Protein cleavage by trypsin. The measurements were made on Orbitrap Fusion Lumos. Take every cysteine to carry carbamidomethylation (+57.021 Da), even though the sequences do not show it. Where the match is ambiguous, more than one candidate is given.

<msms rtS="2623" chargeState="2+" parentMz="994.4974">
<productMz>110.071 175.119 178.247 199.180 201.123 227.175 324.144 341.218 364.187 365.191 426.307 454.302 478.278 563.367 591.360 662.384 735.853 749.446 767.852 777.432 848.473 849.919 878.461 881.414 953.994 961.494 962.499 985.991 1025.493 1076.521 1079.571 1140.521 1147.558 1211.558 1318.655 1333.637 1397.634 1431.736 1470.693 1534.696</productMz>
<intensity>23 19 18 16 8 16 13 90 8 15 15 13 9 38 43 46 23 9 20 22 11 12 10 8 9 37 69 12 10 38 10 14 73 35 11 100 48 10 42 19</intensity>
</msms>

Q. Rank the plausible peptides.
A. LINLHWADM(+15.99)TDSSSLIR (confidence 0.99)

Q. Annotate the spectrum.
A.
175.119	y1
662.384	y6
878.461	y8
1025.493	y9
1140.521	y10
1211.558	y11
1397.634	y12
1534.696	y13
767.852	y13^2+
881.414	y15^2+
227.175	b2
341.218	b3
454.302	b4
591.360	b5
848.473	b7
961.494	y9-CH4SO
1076.521	y10-CH4SO
1147.558	y11-CH4SO
1333.637	y12-CH4SO
1470.693	y13-CH4SO
735.853	y13-CH4SO^2+
199.180	a2
426.307	a4
563.367	a5
962.499	precursor-CH4SO^2+
985.991	precursor-NH3^2+
201.123	SL internal
324.144	HW internal
365.191	NLH internal
478.278	INLH internal
110.071	imm(H)

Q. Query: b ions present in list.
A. b2, b3, b4, b5 and b7.

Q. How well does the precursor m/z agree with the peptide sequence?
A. The theoretical value, m/z 994.4989, yields a relative error of -1.5 ppm.